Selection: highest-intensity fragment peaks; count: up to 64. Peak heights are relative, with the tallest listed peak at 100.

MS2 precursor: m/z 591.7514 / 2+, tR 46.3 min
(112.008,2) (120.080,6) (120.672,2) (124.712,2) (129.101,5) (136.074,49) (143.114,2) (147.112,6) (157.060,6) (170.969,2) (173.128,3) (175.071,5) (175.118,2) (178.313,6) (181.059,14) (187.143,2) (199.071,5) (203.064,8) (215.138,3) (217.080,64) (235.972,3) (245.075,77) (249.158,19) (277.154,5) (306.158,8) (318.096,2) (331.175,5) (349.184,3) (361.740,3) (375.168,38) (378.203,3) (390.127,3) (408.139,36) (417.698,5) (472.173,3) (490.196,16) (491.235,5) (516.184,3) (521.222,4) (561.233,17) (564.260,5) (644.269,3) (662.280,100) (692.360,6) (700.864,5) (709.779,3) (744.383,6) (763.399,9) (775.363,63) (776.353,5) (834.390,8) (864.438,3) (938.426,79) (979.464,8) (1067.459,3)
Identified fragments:
- 147.112: y1 +K
- 375.168: y2 +C(+125.05)
- 490.196: y3 +D
- 561.233: y4 +A
- 662.280: y5 +T
- 775.363: y6 +I
- 938.426: y7 +Y
- 1067.459: y8 +E
- 245.075: b2 +DE
- 408.139: b3 +Y
- 521.222: b4 +I
- 129.101: y1-H2O
- 644.269: y5-H2O
- 390.127: b3-H2O
- 217.080: a2
- 187.143: IT-CO internal
- 215.138: IT internal
- 249.158: YI-CO internal
- 277.154: YI internal
- 378.203: YIT internal
- 136.074: immonium Y
ID: DEYITADC(+125.05)K (99%)
Chemical formula: C50H75N11O20S | Monoisotopic mass: 1181.4911 Da | Error: -2.4 ppm | Observed mass: 1181.488 Da

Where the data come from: The study covers Yarrowia lipolytica and Rhodotorula toruloides. Conditions of this sample: strain: IFO0880; material: cells; method: label-free data-dependent acquisition, Orbitrap Fusion Lumos. The proteins were cleaved with trypsin. Fragmentation | HCD.